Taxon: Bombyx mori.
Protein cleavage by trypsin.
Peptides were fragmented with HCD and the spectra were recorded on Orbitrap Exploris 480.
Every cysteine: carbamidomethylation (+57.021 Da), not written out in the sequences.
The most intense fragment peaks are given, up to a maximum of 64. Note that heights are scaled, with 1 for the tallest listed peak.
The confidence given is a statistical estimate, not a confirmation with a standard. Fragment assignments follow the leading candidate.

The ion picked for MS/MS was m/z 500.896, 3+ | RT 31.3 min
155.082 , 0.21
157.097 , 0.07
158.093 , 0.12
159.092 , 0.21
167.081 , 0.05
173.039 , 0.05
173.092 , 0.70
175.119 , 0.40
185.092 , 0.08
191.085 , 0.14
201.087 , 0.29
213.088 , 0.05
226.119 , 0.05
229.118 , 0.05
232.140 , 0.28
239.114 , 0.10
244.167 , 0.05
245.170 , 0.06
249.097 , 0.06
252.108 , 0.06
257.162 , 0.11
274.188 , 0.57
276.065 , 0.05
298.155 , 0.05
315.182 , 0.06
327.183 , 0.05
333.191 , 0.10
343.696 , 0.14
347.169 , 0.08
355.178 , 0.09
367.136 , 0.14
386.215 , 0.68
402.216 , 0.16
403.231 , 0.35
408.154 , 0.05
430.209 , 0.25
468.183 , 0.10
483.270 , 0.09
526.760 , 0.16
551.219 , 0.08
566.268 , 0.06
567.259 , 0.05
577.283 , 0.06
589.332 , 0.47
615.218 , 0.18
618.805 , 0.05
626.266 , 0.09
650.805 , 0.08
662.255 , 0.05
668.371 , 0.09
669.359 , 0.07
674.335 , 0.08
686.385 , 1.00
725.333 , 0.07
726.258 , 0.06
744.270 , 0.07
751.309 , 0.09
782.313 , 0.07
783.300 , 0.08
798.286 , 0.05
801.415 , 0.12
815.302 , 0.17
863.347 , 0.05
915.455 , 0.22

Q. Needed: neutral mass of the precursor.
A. 1499.666 Da; that is (m/z − 1.00728) times 3.

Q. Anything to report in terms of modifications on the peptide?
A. Yes (oxidation on M3).

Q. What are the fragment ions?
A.
| m/z | ion |
|---|---|
| 175.119 | y(1) |
| 274.188 | y(2) |
| 403.231 | y(3) |
| 589.332 | y(5) |
| 686.385 | y(6) |
| 343.696 | y(6)++ |
| 801.415 | y(7) |
| 915.455 | y(8) |
| 526.760 | y(9)++ |
| 577.283 | y(10)++ |
| 650.805 | y(11)++ |
| 201.087 | b(2) |
| 815.302 | b(7) |
| 408.154 | b(7)++ |
| 158.093 | y(1)-NH3 |
| 257.162 | y(2)-NH3 |
| 668.371 | y(6)-H2O |
| 669.359 | y(6)-NH3 |
| 618.805 | y(11)-CH4SO++ |
| 173.092 | a(2) |
| 157.097 | internal PS-CO |
| 167.081 | internal PS-H2O |
| 185.092 | internal PS |
| 213.088 | internal DP |
| 229.118 | internal VE |
| 239.114 | internal TH |
| 252.108 | internal HN |
| 367.136 | internal HND |
| 468.183 | internal THND |

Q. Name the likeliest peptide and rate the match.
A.
1. AEM[+15.9949]THNDPSVEVR, 99%